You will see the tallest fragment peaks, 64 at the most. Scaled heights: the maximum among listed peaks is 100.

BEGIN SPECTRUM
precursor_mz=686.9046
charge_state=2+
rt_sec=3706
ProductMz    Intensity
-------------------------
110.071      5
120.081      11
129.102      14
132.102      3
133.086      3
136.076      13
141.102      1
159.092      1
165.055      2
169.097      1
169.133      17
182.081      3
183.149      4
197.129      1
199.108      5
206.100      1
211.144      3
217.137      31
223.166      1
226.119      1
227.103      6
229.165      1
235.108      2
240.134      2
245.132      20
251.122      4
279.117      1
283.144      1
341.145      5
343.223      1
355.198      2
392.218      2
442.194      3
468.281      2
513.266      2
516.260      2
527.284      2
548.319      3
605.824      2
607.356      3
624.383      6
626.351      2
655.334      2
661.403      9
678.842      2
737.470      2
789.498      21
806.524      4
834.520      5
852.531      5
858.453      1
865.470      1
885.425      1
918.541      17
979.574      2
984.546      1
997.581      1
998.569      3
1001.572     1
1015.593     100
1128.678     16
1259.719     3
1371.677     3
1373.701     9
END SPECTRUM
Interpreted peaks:
1015.593	y(8)
217.137	a(2)
789.498	y(6)
245.132	b(2)
918.541	y(7)
1128.678	y(9)
136.076	imm Y
661.403	y(5)
624.383	int. PEKLR
227.103	int. PE
199.108	int. PE-CO
183.149	int. LP-CO
548.319	y(4)
998.569	y(8)-NH3
211.144	int. LP
182.081	y(1)
1259.719	y(10)
355.198	int. PEK
468.281	int. LPEK
392.218	y(3)
997.581	y(8)-H2O
Interpretation: LMLPEKLRPLY - almost certain
Formula: C65H109N15O15S
Share of listed intensity explained: 67%
Cleavages seen: 9 of 10
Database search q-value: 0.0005
Protein's organism: Homo sapiens
Order not shown by the fragments: P9-L10

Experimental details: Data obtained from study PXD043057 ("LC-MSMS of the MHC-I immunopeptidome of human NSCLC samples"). The analysed material came from Homo sapiens. These are peptides measured without any protease digest. The instrument was orbitrap.